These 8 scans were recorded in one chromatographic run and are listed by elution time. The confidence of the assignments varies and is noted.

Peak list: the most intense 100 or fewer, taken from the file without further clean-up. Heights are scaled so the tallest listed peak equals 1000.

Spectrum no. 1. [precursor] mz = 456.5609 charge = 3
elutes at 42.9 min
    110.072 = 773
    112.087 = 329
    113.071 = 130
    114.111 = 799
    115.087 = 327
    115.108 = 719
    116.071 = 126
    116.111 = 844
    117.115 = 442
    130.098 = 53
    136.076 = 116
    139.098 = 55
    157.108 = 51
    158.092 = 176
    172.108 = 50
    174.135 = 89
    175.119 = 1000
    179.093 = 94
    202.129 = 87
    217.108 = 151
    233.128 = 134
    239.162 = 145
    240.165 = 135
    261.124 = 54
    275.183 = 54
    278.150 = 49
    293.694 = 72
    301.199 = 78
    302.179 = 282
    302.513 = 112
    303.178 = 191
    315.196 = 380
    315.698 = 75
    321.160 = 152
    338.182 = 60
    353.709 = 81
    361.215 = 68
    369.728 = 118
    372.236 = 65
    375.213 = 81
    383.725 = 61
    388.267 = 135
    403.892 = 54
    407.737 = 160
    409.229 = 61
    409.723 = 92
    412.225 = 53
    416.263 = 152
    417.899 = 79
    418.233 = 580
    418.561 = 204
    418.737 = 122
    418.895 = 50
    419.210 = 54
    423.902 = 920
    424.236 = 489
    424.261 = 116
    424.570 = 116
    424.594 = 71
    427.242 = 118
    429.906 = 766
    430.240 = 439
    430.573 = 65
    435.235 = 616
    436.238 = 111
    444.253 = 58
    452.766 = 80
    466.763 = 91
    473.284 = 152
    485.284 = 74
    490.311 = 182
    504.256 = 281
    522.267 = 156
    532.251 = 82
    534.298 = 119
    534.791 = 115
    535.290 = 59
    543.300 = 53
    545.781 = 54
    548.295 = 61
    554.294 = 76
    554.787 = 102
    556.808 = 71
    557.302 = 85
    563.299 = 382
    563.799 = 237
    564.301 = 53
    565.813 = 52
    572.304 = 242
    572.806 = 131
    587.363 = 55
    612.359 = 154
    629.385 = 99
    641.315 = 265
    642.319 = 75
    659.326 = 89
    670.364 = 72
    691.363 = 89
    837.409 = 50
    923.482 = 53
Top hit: (+144.10)-GTLGRHS(+79.97)PYR
Confidence: 0.99
Error: -1.5 ppm | Protein match: Abl interactor 2 (Abi2, P62484)
Labelled peaks:
immonium H: 110.07
immonium R-NH3: 112.09
reporter ion: 114.11
reporter ion: 115.11
reporter ion: 116.11
reporter ion: 117.12
immonium Y: 136.08
y_1-H2O: 157.11
y_1-NH3: 158.09
a_1: 174.14
y_1: 175.12
b_1: 202.13
int PY-CO: 233.13
int PY: 261.12
a_2: 275.18
b_2: 303.18
b_5^2: 315.20
b_5^2 iso1: 315.70
y_2: 338.18
b_6-NH3^2: 375.21
b_6^2: 383.73
a_3: 388.27
b_3: 416.26
b_7-H3PO4^2: 418.23
b_7-H3PO4^2 iso1: 418.74
precursor-H3PO4^3: 423.90
precursor-H3PO4^3 iso1: 424.24
precursor-H3PO4^3 iso2: 424.57
y_3: 435.24
y_3 iso1: 436.24
b_8-H3PO4^2: 466.76
b_4: 473.28
y_4-H3PO4: 504.26
y_9-H3PO4^2: 534.79
y_9-H3PO4^2 iso1: 535.29
b_9-H3PO4^2: 548.30
b_5-NH3: 612.36
b_5: 629.39
y_5-H3PO4: 641.32
y_5-H3PO4 iso1: 642.32

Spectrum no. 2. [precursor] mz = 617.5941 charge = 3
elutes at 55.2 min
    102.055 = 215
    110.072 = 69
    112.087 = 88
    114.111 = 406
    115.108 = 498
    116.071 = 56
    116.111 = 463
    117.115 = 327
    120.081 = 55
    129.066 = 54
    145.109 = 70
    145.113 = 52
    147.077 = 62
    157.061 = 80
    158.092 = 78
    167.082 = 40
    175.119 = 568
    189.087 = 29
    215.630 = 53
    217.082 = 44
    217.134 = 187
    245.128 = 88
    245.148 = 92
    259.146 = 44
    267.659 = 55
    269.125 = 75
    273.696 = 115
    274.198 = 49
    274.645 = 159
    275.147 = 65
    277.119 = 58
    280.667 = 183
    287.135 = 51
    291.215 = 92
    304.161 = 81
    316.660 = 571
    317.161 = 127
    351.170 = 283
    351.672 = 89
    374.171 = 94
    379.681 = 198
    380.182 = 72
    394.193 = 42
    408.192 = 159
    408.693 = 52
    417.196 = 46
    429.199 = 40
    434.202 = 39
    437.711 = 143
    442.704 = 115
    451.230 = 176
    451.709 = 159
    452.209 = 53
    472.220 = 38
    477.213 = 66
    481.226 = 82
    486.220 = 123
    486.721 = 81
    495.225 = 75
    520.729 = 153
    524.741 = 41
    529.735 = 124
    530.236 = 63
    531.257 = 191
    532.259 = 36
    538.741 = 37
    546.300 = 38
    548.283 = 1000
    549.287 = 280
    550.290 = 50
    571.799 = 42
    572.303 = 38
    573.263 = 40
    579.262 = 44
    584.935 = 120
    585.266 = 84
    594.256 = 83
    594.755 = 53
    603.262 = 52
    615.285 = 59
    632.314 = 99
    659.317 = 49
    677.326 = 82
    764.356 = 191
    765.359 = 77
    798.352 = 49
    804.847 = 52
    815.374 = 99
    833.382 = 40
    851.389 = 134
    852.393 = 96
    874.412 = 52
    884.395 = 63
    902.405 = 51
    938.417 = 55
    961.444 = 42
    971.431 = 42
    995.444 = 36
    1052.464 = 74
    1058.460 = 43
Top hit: (+144.10)-ERSDS(+79.97)GGSSSEPFER
Confidence: 0.99
Error: +0.2 ppm | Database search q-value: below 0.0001 | Protein match: Protein PRRC2A (Prrc2a, Q7TSC1)
Labelled peaks:
immonium E: 102.06
immonium R-NH3: 112.09
reporter ion: 114.11
reporter ion: 115.11
reporter ion: 116.11
reporter ion: 117.12
immonium F: 120.08
cleaved tag: 145.11
y_1-NH3: 158.09
y_1: 175.12
int SE-CO: 189.09
b_2^2: 215.63
int SE: 217.08
int PF-CO: 217.13
int PF: 245.13
b_3^2: 259.15
y_4^2: 274.65
y_4^2 iso1: 275.15
int FE: 277.12
y_2-NH3: 287.14
y_2: 304.16
b_4^2: 316.66
b_4^2 iso1: 317.16
b_5-H3PO4^2: 351.17
b_5-H3PO4^2 iso1: 351.67
y_6-NH3^2: 374.17
b_6-H3PO4^2: 379.68
b_6-H3PO4^2 iso1: 380.18
b_7-H3PO4^2: 408.19
b_7-H3PO4^2 iso1: 408.69
y_7-H2O^2: 417.20
y_3-NH3: 434.20
y_3: 451.23
b_8-H3PO4^2: 451.71
b_8-H3PO4^2 iso1: 452.21
b_9-H3PO4^2: 495.23
y_4-NH3: 531.26
y_4-NH3 iso1: 532.26
b_10-H3PO4^2: 538.74
y_4: 548.28
y_4 iso1: 549.29
y_4 iso2: 550.29
precursor-H3PO4^3: 584.94
precursor-H3PO4^3 iso1: 585.27
b_11-H3PO4^2: 603.26
b_4-NH3: 615.29
b_4: 632.31
y_5-H2O: 659.32
y_5: 677.33
y_6: 764.36
y_6 iso1: 765.36
b_7-H3PO4: 815.37
y_7-H2O: 833.38
y_7: 851.39
y_7 iso1: 852.39
b_8-H3PO4: 902.41
y_8: 938.42
y_9: 995.44
y_10: 1052.46

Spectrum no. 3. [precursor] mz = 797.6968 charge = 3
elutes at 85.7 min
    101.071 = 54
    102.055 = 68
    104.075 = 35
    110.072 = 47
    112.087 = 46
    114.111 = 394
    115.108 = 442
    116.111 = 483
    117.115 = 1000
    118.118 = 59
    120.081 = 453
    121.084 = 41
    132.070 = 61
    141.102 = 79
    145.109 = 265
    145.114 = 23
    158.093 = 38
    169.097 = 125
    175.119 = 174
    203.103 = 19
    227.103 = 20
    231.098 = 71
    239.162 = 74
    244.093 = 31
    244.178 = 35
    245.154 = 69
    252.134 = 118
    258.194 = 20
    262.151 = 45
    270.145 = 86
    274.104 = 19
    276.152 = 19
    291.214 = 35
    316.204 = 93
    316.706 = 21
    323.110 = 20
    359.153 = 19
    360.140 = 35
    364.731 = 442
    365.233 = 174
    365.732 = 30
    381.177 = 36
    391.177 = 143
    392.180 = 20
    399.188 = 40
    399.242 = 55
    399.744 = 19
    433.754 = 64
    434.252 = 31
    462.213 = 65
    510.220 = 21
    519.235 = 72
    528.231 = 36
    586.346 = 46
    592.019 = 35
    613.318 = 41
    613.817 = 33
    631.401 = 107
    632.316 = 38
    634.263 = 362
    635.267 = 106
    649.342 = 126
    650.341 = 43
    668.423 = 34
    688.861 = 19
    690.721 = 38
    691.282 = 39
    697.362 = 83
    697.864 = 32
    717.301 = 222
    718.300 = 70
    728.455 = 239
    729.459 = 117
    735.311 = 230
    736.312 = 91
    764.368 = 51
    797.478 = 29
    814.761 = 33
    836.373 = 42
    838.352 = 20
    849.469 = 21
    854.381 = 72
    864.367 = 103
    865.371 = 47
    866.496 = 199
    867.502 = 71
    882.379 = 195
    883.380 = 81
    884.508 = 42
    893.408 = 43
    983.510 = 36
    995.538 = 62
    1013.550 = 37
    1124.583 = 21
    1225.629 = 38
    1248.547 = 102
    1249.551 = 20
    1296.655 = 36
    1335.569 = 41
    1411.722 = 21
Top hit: (+144.10)-MDAGDTFPATEESS(+79.97)PPK(+144.10)SR
Confidence: 0.95
Error: -0.8 ppm | Protein match: Histone-lysine N-methyltransferase SETD2 (Setd2, E9Q5F9)
Labelled peaks:
immonium E: 102.06
immonium R-NH3: 112.09
reporter ion: 114.11
reporter ion: 115.11
reporter ion: 116.11
reporter ion: 117.12
reporter ion iso1: 118.12
immonium F: 120.08
immonium F iso1: 121.08
int PA-CO: 141.10
cleaved tag: 145.11
y_1-NH3: 158.09
int PA: 169.10
y_1: 175.12
int TE-CO: 203.10
int TE: 231.10
int DAG: 244.09
int PAT-H2O: 252.13
y_2: 262.15
int PAT: 270.15
int GDT: 274.10
b_1: 276.15
y_4^2: 316.20
y_4^2 iso1: 316.71
int TEE: 360.14
y_5^2: 364.73
y_5^2 iso1: 365.23
y_5^2 iso2: 365.73
b_2: 391.18
b_2 iso1: 392.18
int PATE: 399.19
y_6-H3PO4^2: 399.24
y_6-H3PO4^2 iso1: 399.74
b_3: 462.21
b_4: 519.24
int PATEE: 528.23
y_4: 631.40
b_5: 634.26
b_5 iso1: 635.27
b_6-H2O: 717.30
b_6-H2O iso1: 718.30
y_5: 728.46
y_5 iso1: 729.46
b_6: 735.31
b_6 iso1: 736.31
a_7: 854.38
b_7-H2O: 864.37
b_7-H2O iso1: 865.37
b_7: 882.38
b_7 iso1: 883.38
y_7-H3PO4: 884.51
y_8-H3PO4: 1013.55
y_12-H3PO4: 1411.72

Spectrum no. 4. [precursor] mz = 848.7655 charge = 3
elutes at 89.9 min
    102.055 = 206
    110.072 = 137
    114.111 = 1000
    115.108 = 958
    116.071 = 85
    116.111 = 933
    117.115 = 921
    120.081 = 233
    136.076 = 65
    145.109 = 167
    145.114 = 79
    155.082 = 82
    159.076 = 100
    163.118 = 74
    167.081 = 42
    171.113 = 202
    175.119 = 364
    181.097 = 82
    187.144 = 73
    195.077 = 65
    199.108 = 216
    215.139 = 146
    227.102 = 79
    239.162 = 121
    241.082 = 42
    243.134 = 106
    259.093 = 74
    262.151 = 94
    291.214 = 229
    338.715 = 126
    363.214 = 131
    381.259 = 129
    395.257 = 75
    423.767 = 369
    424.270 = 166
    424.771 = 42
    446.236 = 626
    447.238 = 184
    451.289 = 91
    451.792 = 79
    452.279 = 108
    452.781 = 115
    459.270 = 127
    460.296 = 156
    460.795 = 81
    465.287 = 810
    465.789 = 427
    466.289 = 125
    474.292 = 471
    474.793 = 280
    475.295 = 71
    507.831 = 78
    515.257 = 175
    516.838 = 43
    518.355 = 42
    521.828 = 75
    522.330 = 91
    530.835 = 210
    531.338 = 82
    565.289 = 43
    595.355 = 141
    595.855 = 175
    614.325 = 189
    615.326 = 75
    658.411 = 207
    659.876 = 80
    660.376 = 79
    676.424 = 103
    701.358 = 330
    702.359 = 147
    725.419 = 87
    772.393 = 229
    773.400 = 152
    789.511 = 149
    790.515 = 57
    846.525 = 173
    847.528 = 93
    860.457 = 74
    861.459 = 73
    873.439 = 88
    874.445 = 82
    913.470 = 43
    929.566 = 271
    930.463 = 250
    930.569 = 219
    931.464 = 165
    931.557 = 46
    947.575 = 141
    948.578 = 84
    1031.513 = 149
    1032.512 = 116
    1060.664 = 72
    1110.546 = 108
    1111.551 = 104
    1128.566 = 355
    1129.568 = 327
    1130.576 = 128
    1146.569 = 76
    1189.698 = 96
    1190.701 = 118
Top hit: (+144.10)-K(+144.10)TGTLGTLEEPTGTASVS(+79.97)PSSR
Confidence: 0.99
Error: +0.9 ppm | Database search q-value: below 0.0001 | Protein match: DENN domain-containing protein 2B (Dennd2b, Q924W7)
Labelled peaks:
immonium E: 102.06
reporter ion: 114.11
reporter ion: 115.11
reporter ion: 116.11
reporter ion: 117.12
cleaved tag: 145.11
int TG: 159.08
int LG: 171.11
y_1: 175.12
int PT-H2O: 181.10
int TL-CO: 187.14
int PT: 199.11
int TL: 215.14
int EP: 227.10
int EE-H2O: 241.08
int LE: 243.13
int EE: 259.09
y_2: 262.15
b_4^2: 338.72
b_5^2: 395.26
b_6^2: 423.77
b_6^2 iso1: 424.27
b_6^2 iso2: 424.77
y_4: 446.24
y_4 iso1: 447.24
b_7-H2O^2: 465.29
b_7-H2O^2 iso1: 465.79
b_7-H2O^2 iso2: 466.29
b_7^2: 474.29
b_7^2 iso1: 474.79
b_7^2 iso2: 475.30
y_5-H3PO4: 515.26
b_2: 518.36
b_8-H2O^2: 521.83
b_8-H2O^2 iso1: 522.33
b_8^2: 530.84
b_8^2 iso1: 531.34
b_9^2: 595.36
b_9^2 iso1: 595.86
y_6-H3PO4: 614.33
y_6-H3PO4 iso1: 615.33
b_4-H2O: 658.41
b_10^2: 659.88
b_10^2 iso1: 660.38
b_4: 676.42
y_7-H3PO4: 701.36
y_7-H3PO4 iso1: 702.36
y_8-H3PO4: 772.39
y_8-H3PO4 iso1: 773.40
b_5: 789.51
b_5 iso1: 790.52
b_6: 846.53
b_6 iso1: 847.53
y_9-H3PO4: 873.44
y_9-H3PO4 iso1: 874.45
b_7-H2O: 929.57
y_10-H3PO4: 930.46
b_7-H2O iso1: 930.57
y_10-H3PO4 iso1: 931.46
b_7: 947.58
b_7 iso1: 948.58
y_11-H3PO4: 1031.51
y_11-H3PO4 iso1: 1032.51
b_8: 1060.66
y_12-H3PO4: 1128.57
y_12-H3PO4 iso1: 1129.57
y_12-H3PO4 iso2: 1130.58
b_9: 1189.70
b_9 iso1: 1190.70

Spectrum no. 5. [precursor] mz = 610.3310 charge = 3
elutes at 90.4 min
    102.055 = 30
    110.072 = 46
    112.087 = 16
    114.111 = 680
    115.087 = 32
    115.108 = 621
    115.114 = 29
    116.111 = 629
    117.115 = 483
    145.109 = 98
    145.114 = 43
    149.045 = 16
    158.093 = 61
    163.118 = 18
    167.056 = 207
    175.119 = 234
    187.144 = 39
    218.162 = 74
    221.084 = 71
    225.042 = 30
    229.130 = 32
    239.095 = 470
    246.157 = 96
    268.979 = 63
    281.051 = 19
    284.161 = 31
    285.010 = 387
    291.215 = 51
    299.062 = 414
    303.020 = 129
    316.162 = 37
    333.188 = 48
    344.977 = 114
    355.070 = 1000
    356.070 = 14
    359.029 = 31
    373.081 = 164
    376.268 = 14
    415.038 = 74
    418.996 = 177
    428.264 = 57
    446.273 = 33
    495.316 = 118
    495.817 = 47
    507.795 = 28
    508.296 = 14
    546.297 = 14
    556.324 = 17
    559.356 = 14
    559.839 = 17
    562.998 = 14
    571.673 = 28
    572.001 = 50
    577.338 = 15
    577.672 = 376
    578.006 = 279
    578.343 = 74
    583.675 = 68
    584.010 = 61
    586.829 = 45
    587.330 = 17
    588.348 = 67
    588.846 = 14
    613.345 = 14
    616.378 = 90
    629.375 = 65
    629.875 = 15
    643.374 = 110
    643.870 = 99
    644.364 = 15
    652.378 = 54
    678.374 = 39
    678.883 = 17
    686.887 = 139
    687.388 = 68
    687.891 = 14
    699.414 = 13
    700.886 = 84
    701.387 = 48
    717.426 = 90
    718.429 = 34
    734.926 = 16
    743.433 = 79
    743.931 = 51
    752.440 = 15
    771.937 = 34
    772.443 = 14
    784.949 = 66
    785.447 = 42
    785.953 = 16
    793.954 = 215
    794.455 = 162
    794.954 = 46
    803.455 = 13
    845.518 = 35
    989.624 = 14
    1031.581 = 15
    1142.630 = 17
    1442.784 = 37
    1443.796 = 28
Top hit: (+144.10)-TLS(+79.97)QGEK(+144.10)TGLLSAR
Confidence: 0.95
Error: +0.7 ppm | Protein match: Pleckstrin homology domain-containing family A member 7 (Plekha7, Q3UIL6)
Labelled peaks:
immonium E: 102.06
immonium R-NH3: 112.09
reporter ion: 114.11
reporter ion: 115.11
reporter ion: 115.11
reporter ion: 116.11
reporter ion: 117.12
cleaved tag: 145.11
y_1-NH3: 158.09
y_1: 175.12
a_1: 218.16
y_2-NH3: 229.13
b_1: 246.16
y_3-NH3: 316.16
y_3: 333.19
b_3-H3PO4: 428.26
y_4: 446.27
y_8^2: 495.32
y_8^2 iso1: 495.82
b_7-H3PO4^2: 507.80
b_7-H3PO4^2 iso1: 508.30
b_4-H3PO4: 556.32
y_5: 559.36
y_9^2: 559.84
precursor-H3PO4^3: 577.67
precursor-H3PO4^3 iso1: 578.01
precursor-H3PO4^3 iso2: 578.34
b_9-H3PO4^2: 586.83
int QGEK(+144.10): 587.33
y_10^2: 588.35
y_10^2 iso1: 588.85
b_5-H3PO4: 613.35
y_6: 616.38
b_10-H3PO4^2: 643.37
b_10-H3PO4^2 iso1: 643.87
y_11^2: 652.38
y_12-H3PO4^2: 686.89
y_12-H3PO4^2 iso1: 687.39
y_12-H3PO4^2 iso2: 687.89
y_7-H2O: 699.41
y_7: 717.43
y_7 iso1: 718.43
b_12-H3PO4^2: 743.43
b_12-H3PO4^2 iso1: 743.93
y_8: 989.62

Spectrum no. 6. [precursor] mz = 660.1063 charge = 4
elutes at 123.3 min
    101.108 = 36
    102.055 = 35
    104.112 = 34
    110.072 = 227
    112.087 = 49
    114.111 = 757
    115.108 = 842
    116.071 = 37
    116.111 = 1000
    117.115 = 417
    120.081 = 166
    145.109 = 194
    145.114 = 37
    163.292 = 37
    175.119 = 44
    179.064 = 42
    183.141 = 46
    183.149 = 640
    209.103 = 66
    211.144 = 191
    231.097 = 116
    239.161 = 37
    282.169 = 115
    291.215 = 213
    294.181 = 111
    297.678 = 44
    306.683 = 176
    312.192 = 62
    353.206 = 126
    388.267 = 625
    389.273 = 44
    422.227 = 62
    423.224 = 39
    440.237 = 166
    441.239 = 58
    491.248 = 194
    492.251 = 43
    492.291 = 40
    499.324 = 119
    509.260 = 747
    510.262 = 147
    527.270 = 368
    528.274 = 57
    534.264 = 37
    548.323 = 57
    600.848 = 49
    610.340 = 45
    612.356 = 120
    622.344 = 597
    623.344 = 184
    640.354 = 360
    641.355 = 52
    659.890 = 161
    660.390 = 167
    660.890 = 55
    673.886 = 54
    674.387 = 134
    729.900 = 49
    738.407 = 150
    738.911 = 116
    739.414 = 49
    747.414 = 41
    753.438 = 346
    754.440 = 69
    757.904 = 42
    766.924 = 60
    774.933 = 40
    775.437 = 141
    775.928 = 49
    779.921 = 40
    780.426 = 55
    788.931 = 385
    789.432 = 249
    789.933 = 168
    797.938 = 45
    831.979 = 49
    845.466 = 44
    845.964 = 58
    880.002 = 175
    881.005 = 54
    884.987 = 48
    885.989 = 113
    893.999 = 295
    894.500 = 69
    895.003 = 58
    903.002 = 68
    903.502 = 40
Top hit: (+144.10)-HASSILPITEFSDITRRT(+79.97)PK(+144.10)
Confidence: 0.85
Next best: (+144.10)-HASSILPITEFSDIT(+79.97)RRTPK(+144.10), probability 0.15
Error: +1.1 ppm | Protein match: Lamina-associated polypeptide 2, isoforms beta/delta/epsilon/gamma (Tmpo, Q61029)
Labelled peaks, assuming the first:
immonium E: 102.06
immonium H: 110.07
immonium R-NH3: 112.09
reporter ion: 114.11
reporter ion: 115.11
reporter ion: 116.11
reporter ion: 117.12
immonium F: 120.08
cleaved tag: 145.11
int LP-CO: 183.15
int LP: 211.14
int TE: 231.10
b_1: 282.17
y_1: 291.22
int PIT-H2O: 294.18
int PIT: 312.19
b_2: 353.21
y_2: 388.27
y_2 iso1: 389.27
b_3-H2O: 422.23
b_3: 440.24
b_3 iso1: 441.24
int ITEF: 491.25
int ITEF iso1: 492.25
y_7-H3PO4^2: 499.32
b_4-H2O: 509.26
b_4-H2O iso1: 510.26
b_4: 527.27
b_4 iso1: 528.27
a_5: 612.36
b_5-H2O: 622.34
b_5-H2O iso1: 623.34
b_5: 640.35
b_5 iso1: 641.36
y_10-H3PO4^2: 673.89
y_11-H3PO4^2: 738.41
y_11-H3PO4^2 iso1: 738.91
y_11-H3PO4^2 iso2: 739.41
b_6: 753.44
b_6 iso1: 754.44
y_12-H3PO4^2: 788.93
y_12-H3PO4^2 iso1: 789.43
y_12-H3PO4^2 iso2: 789.93
y_14-H3PO4^2: 894.00
y_14-H3PO4^2 iso1: 894.50
y_14-H3PO4^2 iso2: 895.00

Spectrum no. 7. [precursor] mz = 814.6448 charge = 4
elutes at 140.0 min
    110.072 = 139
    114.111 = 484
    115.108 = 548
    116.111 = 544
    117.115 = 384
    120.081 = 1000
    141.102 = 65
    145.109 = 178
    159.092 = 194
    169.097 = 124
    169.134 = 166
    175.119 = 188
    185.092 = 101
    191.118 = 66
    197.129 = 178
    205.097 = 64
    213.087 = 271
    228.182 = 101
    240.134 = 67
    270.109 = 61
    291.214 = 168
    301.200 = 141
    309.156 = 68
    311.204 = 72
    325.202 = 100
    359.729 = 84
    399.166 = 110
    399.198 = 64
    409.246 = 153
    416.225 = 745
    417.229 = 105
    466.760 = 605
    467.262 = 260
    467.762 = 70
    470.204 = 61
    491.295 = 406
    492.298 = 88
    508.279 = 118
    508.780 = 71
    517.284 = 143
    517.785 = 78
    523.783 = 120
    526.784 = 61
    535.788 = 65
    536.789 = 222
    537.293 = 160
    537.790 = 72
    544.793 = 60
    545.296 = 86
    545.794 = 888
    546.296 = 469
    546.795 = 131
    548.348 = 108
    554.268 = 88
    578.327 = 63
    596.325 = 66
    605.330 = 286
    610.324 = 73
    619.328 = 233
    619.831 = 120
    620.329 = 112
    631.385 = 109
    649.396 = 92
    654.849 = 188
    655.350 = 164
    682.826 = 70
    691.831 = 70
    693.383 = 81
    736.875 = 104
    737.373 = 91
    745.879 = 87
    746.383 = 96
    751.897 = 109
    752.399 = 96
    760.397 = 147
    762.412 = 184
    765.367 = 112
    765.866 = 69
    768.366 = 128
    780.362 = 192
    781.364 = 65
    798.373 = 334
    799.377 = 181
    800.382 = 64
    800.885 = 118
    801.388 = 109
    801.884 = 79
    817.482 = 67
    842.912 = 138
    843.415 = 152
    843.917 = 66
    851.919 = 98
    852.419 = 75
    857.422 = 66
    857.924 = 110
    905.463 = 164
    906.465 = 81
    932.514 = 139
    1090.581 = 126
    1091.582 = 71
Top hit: (+144.10)-MK(+144.10)TPADTGFAFPDWAYK(+144.10)PESS(+79.97)PGSR
Confidence: 0.85
Next best: (+144.10)-MK(+144.10)TPADTGFAFPDWAYK(+144.10)PES(+79.97)SPGSR, probability 0.15
Error: +0.9 ppm | Protein match: ETS domain-containing transcription factor ERF (Erf, P70459)
Labelled peaks, assuming the first:
reporter ion: 114.11
reporter ion: 115.11
reporter ion: 116.11
reporter ion: 117.12
immonium F: 120.08
int PA-CO: 141.10
cleaved tag: 145.11
immonium W: 159.09
int PA: 169.10
y_1: 175.12
int PD-CO: 185.09
int GF: 205.10
int PD: 213.09
b_3^2: 325.20
int PDW: 399.17
y_4-NH3: 399.20
b_5^2: 409.25
y_4: 416.23
y_4 iso1: 417.23
b_6^2: 466.76
b_6^2 iso1: 467.26
b_6^2 iso2: 467.76
int PDWA: 470.20
b_7-H2O^2: 508.28
b_7-H2O^2 iso1: 508.78
b_7^2: 517.28
b_7^2 iso1: 517.79
y_9-H3PO4^2: 535.79
b_8-H2O^2: 536.79
b_8-H2O^2 iso1: 537.29
b_8-H2O^2 iso2: 537.79
b_8^2: 545.79
b_8^2 iso1: 546.30
b_8^2 iso2: 546.80
b_2: 548.35
b_9-H2O^2: 610.32
b_9^2: 619.33
b_9^2 iso1: 619.83
b_9^2 iso2: 620.33
b_3-H2O: 631.39
b_3: 649.40
b_10^2: 654.85
b_10^2 iso1: 655.35
int WAYK(+144.10): 693.38
y_12-H3PO4^2: 745.88
y_12-H3PO4^2 iso1: 746.38
y_8-H3PO4: 798.37
y_8-H3PO4 iso1: 799.38
y_8-H3PO4 iso2: 800.38
b_5: 817.48
y_14-H3PO4^2: 851.92
y_14-H3PO4^2 iso1: 852.42
int PDWAYK(+144.10): 905.46
int PDWAYK(+144.10) iso1: 906.47
b_6: 932.51
b_8: 1090.58
b_8 iso1: 1091.58

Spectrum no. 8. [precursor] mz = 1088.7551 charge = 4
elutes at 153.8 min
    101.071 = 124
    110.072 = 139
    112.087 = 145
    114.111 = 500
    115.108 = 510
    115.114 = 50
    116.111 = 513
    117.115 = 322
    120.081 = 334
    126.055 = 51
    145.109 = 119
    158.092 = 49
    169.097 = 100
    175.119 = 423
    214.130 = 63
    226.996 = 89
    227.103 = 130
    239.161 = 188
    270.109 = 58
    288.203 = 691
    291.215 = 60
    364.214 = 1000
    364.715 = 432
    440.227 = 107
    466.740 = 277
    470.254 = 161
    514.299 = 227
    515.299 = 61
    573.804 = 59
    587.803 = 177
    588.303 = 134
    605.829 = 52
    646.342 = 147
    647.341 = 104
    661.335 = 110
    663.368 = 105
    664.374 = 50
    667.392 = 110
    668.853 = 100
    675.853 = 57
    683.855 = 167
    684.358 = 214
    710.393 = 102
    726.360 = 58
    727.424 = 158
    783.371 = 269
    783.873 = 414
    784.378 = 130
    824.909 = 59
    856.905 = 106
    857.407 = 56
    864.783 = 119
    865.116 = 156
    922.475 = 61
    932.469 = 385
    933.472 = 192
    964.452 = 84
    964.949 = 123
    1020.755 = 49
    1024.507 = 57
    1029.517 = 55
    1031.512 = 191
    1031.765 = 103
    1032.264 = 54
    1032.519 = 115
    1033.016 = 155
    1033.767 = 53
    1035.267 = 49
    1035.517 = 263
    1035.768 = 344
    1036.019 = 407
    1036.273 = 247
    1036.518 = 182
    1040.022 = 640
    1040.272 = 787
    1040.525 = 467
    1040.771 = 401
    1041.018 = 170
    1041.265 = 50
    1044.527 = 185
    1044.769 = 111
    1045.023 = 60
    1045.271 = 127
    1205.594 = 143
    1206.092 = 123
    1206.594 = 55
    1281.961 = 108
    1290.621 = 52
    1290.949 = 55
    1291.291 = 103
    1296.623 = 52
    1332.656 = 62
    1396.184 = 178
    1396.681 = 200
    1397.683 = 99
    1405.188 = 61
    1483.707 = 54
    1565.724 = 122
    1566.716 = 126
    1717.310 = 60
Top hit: (+144.10)-SGFARPGDLEFEDFSQVINRVPS(+79.97)DSS(+79.97)LGTPDGRPELR
Confidence: 0.45
Next best: (+144.10)-SGFARPGDLEFEDFSQVINRVPS(+79.97)DS(+79.97)SLGTPDGRPELR, probability 0.30; (+144.10)-SGFARPGDLEFEDFSQVINRVPS(+79.97)DSSLGT(+79.97)PDGRPELR, probability 0.15
Protein match: Cdc42-interacting protein 4 (Trip10, Q8CJ53)
Labelled peaks, assuming the first:
immonium Q: 101.07
immonium R-NH3: 112.09
reporter ion: 114.11
reporter ion: 115.11
reporter ion: 115.11
reporter ion: 116.11
reporter ion: 117.12
immonium F: 120.08
cleaved tag: 145.11
y_1-NH3: 158.09
y_1: 175.12
int GR: 214.13
int PE: 227.10
int PGD: 270.11
y_2: 288.20
y_6^2: 364.21
y_6^2 iso1: 364.72
int GRPE: 440.23
b_8^2: 466.74
y_8^2: 470.25
y_4: 514.30
y_4 iso1: 515.30
b_10^2: 587.80
b_10^2 iso1: 588.30
y_11^2: 605.83
b_5-NH3: 646.34
b_5-NH3 iso1: 647.34
b_11^2: 661.34
b_5: 663.37
b_5 iso1: 664.37
y_13-H3PO4^2: 683.86
y_13-H3PO4^2 iso1: 684.36
y_6-NH3: 710.39
y_6: 727.42
b_13^2: 783.37
b_13^2 iso1: 783.87
b_13^2 iso2: 784.38
b_14^2: 856.91
b_14^2 iso1: 857.41
y_8-NH3: 922.48
b_8: 932.47
b_8 iso1: 933.47
b_16^2: 964.45
b_16^2 iso1: 964.95
b_20^2: 1205.59
b_20^2 iso1: 1206.09
b_20^2 iso2: 1206.59
b_13: 1565.72
b_13 iso1: 1566.72

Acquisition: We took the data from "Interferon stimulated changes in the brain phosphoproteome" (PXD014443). organism=Mus musculus. Conditions of this sample: material: primary astrocytes; extract: singly phosphorylated peptides; fraction: 2. Digest: trypsin. Acquisition instrument: Q Exactive.